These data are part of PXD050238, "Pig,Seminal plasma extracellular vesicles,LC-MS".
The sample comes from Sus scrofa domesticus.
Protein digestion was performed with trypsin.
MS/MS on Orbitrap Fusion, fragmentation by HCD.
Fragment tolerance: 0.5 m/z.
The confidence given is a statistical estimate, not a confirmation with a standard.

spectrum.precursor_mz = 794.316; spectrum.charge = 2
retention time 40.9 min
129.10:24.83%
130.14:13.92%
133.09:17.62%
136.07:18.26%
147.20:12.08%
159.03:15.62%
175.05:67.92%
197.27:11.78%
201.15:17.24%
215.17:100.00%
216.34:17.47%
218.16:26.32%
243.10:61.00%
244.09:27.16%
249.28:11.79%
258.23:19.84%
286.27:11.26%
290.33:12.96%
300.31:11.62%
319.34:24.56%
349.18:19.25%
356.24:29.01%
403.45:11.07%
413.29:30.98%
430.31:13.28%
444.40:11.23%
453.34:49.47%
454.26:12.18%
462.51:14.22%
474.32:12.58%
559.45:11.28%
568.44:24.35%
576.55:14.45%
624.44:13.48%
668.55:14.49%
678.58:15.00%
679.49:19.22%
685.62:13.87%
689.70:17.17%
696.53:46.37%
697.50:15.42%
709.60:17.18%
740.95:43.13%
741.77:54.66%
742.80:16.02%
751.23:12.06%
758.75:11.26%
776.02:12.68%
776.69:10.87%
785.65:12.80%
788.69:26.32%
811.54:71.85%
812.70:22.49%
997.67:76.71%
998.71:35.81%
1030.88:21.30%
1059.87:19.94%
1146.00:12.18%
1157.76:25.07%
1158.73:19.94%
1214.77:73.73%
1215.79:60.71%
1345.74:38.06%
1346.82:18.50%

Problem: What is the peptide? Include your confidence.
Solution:
  ELMGC[+57.0215]WDQDYDR (prob. 0.99)

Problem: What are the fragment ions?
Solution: {"y1": 175.05, "y2": 290.33, "y3": 453.34, "y4": 568.44, "y5": 696.53, "y6": 811.54, "y7": 997.67, "y8": 1157.76, "y9": 1214.77, "y10": 1345.74, "b2": 243.10, "y5-18": 678.58, "y5-17": 679.49, "b3-18": 356.24, "b4-18": 413.29, "a2": 215.17, "a4": 403.45, "p-18^2+": 785.65, "Imm-Y": 136.07, "y3 isotope": 454.26, "y5 isotope": 697.50, "y6 isotope": 812.70, "y7 isotope": 998.71, "y8 isotope": 1158.73, "y9 isotope": 1215.79, "y10 isotope": 1346.82}